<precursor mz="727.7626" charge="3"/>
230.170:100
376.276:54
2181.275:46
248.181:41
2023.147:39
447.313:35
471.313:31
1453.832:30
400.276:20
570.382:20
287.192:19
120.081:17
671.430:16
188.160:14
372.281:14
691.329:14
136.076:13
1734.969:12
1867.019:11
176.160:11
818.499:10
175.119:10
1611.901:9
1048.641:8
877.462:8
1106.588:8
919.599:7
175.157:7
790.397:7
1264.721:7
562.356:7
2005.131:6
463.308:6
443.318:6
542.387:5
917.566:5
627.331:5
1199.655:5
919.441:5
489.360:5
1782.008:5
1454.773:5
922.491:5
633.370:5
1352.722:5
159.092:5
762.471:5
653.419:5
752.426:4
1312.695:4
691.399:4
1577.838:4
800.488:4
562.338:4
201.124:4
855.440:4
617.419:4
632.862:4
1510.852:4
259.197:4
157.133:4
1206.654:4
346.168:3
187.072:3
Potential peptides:
#1 [TMT6plex]-GLAVTFVSEEK[TMT6plex]DAK[TMT6plex] (99%)
Elemental formula: C90[13C]12H168N19[15N]3O29; Calculated mass: 2180.2661 Da; Intensity explained: 60%; Cleavages seen: 12 of 13; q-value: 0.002; Order taken from the database: S8-E9
Fragment ions: 376.28 is y1, 447.31 is y2, 562.34 is y3, 919.60 is y4, 1048.64 is y5, 1264.72 is y7, 632.86 is y7^2, 1510.85 is y9, 1611.90 is y10, 1782.01 is y12, 287.19 is b1, 400.28 is b2, 471.31 is b3, 570.38 is b4, 671.43 is b5, 818.50 is b6, 917.57 is b7, 1734.97 is b12, 653.42 is b5-H2O, 800.49 is b6-H2O, 259.20 is a1, 372.28 is a2, 443.32 is a3, 542.39 is a4, 2181.28 is prec, 187.07 is internal DA, 201.12 is internal VT, 120.08 is F immonium, 230.17 is intact tag

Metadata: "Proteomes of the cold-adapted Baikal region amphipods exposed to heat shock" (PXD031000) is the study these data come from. Conditions of this sample: organism: Eulimnogammarus verrucosus; material: whole body; mixed conditions: heat shock (24.6 °C, 24 h), control 6 °C before and after exposition, pooled reference. Proteolytic enzyme: trypsin. Measurements were performed with Q Exactive as the instrument. Peaks come from MaxQuant's processed lists, in which most multiply charged fragments are given as 1+.